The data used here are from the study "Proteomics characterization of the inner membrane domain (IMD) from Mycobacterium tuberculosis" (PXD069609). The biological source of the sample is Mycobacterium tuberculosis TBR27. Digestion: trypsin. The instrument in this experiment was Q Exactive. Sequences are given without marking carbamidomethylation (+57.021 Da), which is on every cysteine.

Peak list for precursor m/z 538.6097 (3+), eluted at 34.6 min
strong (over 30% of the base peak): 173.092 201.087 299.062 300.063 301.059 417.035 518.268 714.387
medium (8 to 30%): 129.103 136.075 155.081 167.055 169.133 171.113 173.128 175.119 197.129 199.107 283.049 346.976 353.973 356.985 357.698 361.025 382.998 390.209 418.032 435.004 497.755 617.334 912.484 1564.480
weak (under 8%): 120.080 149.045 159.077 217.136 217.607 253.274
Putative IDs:
1) AEASIETPTPVQSQR - 0.99
Modified residues: none
Chemical formula: C67H112N20O26
Calculated mass: 1612.8057 Da
Bonds covered: 7 of 14
Observed mass: 1612.807 Da
Fragment ions: 175.119 y1; 390.209 y3; 518.268 y4; 617.334 y5; 714.387 y6; 357.698 y6(2+); 912.484 y8; 201.087 b2; 173.092 a2